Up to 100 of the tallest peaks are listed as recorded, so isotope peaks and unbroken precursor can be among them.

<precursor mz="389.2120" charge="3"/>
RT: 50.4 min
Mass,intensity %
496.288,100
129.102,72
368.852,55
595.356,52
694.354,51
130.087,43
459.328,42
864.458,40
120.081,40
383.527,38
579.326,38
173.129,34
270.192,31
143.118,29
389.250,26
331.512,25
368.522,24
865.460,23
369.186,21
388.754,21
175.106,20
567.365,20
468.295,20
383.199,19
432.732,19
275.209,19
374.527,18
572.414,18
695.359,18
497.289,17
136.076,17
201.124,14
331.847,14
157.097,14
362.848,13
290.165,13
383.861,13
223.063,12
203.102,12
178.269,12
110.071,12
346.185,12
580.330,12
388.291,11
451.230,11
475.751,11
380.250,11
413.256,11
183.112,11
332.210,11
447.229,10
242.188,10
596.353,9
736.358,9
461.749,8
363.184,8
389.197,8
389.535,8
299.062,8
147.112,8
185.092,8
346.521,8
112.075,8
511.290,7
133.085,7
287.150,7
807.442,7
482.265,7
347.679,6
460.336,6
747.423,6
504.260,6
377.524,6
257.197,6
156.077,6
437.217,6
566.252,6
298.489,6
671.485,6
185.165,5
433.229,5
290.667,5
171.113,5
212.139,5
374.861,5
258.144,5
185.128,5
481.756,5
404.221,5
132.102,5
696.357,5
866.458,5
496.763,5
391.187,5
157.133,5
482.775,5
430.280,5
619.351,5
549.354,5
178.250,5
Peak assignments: y1 +K 147.112 | y4 +FRE 579.326 | y4++ 290.165 | y5 +D 694.354 | y5++ 347.679 | y6 +I 807.442 | y6++ 404.221 | y7 +G 864.458 | y7++ 432.732 | y8++ +V 482.265 | b2 +TT 203.102 | y1-H2O 129.102 | y1-NH3 130.087 | y2-H2O 258.144 | b2-H2O 185.092 | a2 175.106 | F immonium 120.081 | y4++ M+1 290.667 | y4 M+1 580.330 | y5 M+1 695.359 | y5 M+2 696.357 | y7 M+1 865.460 | y7 M+2 866.458
Top candidate: TTVGIDFREK, 0.99
Mods: none
Elemental formula: C51H84N14O17
Theoretical neutral mass: 1164.6139 Da
Precursor error: +0.2 ppm
Matched intensity: 30%
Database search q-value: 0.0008
Order taken from the database: F7-E9

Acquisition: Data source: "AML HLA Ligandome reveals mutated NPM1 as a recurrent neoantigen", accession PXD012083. The sample is from Homo sapiens. The sample: clinical group: acute myeloid leukemia; extract: HLA-bound peptides (immunoprecipitation). No digest: the peptides were measured without adding a protease. Fragmentation type: HCD.